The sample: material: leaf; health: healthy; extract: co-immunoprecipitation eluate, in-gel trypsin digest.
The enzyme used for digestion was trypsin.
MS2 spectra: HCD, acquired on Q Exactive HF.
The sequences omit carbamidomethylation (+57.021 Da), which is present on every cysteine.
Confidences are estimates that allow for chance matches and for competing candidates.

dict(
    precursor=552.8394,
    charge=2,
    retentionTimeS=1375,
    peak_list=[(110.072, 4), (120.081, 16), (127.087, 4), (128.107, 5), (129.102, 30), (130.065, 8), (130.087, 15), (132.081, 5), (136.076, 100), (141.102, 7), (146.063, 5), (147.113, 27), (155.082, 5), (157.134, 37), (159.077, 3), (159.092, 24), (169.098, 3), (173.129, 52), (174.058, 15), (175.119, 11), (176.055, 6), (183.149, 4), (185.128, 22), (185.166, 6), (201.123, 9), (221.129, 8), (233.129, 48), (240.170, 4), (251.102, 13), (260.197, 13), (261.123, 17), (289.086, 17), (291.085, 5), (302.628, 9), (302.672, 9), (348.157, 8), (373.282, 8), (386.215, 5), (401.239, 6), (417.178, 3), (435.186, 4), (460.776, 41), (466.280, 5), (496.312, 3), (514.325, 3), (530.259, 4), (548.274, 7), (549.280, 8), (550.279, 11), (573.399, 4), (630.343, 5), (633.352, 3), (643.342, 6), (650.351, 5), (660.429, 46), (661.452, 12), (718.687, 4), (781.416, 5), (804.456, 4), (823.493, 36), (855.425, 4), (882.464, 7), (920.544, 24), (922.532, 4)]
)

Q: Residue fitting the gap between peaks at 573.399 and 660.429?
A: Observed 87.030, residue mass 87.032, matched to serine (S).

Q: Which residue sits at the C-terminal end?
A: The residue is lysine (K).

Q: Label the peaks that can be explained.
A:
ion	m/z
y1	147.113
y2	260.197
y3	373.282
y5	573.399
y6	660.429
y7	823.493
y8	920.544
y8(2+)	460.776
b2	185.128
y1-18	129.102
y1-17	130.087
a2	157.134
internal AP-28	141.102
internal AP	169.098
internal SI-28	173.129
internal SI	201.123
internal PY-28	233.129
internal YS	251.102
internal PY	261.123
internal PYS	348.157
internal SSIL	401.239
internal PYSS	435.186
internal PYSSI	548.274
immonium Y	136.076

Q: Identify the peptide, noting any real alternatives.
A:
#1 IAPYSSILLK [very strong, 99%]

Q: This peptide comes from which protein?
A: isoamylase (LOC100831289, A0A0Q3HAX8), residues 771 to 780.

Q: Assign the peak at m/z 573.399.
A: The peak at m/z 573.399 is assigned to y5, which represents the last 5 residues (SILLK), charge 1+.

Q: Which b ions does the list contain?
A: b2.

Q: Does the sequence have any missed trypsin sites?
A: No missed sites.